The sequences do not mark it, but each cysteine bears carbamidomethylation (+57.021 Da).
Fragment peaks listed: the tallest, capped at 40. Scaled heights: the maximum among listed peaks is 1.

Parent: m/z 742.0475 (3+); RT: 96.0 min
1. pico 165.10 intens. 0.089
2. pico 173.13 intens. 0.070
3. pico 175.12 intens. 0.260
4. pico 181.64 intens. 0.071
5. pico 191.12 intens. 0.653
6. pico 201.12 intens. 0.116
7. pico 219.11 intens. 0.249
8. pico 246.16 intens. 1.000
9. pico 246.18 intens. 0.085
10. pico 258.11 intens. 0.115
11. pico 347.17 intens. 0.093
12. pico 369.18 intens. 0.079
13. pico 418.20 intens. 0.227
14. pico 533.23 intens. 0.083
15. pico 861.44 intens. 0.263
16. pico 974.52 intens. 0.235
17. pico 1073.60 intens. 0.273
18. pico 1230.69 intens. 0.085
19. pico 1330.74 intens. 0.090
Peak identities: 175.12 y1, 246.16 y2, 418.20 y4, 861.44 y8, 974.52 y9, 1073.60 y10, 1330.74 y13, 219.11 b2, 347.17 b3, 533.23 b5, 258.11 y5-H2O 2+, 191.12 a2, 173.13 internal-LS-CO, 201.12 internal-LS
Sequence: AFQEGVDFTGVVLSKLDGDAR
Confidence in the match: 99%
Monoisotopic mass: 2223.1172 Da
Matched intensity: 90%
Cleavages seen: 10 of 20
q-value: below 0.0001
From protein: Signal recognition particle protein (ffh, A0AAD3ZZP9)
Position in protein: 239-259
Neutral mass: 2223.121 Da
Order not shown by the fragments: A1-F2, E4-G5, V6-F8, T9-V11, S14-D17, G18-D19

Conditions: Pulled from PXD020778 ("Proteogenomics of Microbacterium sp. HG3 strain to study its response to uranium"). This one is from Microbacterium sp. Sample conditions: strain: HG3. The enzyme used for digestion was trypsin. Data were collected on Q Exactive HF.